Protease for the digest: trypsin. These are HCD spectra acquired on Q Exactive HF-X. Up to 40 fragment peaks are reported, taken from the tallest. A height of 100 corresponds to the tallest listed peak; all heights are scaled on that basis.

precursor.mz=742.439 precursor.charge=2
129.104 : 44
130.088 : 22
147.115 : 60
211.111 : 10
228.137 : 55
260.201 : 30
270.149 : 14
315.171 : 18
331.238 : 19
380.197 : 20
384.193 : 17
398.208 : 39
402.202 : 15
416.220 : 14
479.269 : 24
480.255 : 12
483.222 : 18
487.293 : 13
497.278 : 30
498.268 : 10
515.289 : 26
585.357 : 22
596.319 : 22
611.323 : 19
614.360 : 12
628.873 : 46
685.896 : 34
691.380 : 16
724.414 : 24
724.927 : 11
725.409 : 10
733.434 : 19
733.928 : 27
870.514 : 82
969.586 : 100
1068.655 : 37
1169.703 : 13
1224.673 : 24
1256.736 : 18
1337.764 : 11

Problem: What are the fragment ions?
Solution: 969.586 (y9) | 870.514 (y8) | 147.115 (y1) | 228.137 (b2) | 628.873 (y12++) | 129.104 (y1-H2O) | 398.208 (b4-H2O) | 1068.655 (y10) | 685.896 (y13++) | 497.278 (b5-H2O) | 260.201 (y2) | 733.928 (parent-NH3++) | 515.289 (b5) | 1224.673 (b12) | 724.414 (y7-H2O) | 585.357 (y11++) | 130.088 (y1-NH3) | 733.434 (parent-H2O++) | 331.238 (y3) | 315.171 (b3) | 1256.736 (y12) | 402.202 (internal-NSTV) | 416.220 (b4) | 487.293 (a5) | 1169.703 (y11) | 614.360 (b6) | 1337.764 (b13) | 211.111 (b2-NH3)

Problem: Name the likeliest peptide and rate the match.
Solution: LNSTVVKPANEAIK - very high

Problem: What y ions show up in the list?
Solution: y1, y2, y3, y8, y9, y10, y11, y12 and y13.

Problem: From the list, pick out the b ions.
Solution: b2, b3, b4, b5, b6, b12 and b13.

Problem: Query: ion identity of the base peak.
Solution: m/z 969.586 is assigned as y9, that is, the last 9 residues (VKPANEAIK), charge 1+.

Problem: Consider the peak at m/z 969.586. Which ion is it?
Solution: m/z 969.586 corresponds to y9, i.e. the last 9 residues (VKPANEAIK), charge 1+.